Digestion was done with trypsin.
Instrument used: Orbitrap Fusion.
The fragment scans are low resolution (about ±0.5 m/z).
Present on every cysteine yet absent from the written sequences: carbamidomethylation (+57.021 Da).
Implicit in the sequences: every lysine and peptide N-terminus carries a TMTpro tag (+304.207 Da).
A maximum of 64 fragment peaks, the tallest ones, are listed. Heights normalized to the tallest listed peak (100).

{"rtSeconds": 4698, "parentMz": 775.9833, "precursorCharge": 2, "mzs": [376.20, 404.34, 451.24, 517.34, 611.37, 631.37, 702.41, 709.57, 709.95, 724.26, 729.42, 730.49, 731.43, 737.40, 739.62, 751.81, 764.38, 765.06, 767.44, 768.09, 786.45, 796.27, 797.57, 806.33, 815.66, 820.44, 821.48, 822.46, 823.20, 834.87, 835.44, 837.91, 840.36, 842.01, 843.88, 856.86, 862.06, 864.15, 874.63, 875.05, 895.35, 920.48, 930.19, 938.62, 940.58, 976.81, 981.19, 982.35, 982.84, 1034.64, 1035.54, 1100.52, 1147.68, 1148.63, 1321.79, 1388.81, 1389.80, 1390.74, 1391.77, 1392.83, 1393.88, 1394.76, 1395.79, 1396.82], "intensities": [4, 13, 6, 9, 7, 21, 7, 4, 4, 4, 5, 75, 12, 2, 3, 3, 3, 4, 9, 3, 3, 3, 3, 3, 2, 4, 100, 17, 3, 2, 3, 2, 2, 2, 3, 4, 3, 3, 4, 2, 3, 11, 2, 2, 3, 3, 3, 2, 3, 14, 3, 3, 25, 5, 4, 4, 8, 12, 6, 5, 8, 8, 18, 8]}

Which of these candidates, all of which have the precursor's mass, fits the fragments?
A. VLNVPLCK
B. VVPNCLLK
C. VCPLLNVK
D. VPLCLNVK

A (VLNVPLCK).

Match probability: 0.99
Peak annotations: {"376.20": "a1+", "404.34": "b1+", "451.24": "y1+", "517.34": "b2+", "611.37": "y2+", "631.37": "b3+", "730.49": "b4+", "731.43": "b4+ 13C", "821.48": "y4+", "822.46": "y4+ 13C", "920.48": "y5+", "940.58": "b6+", "1034.64": "y6+", "1035.54": "y6+ 13C", "1100.52": "b7+", "1147.68": "y7+", "1148.63": "y7+ 13C"}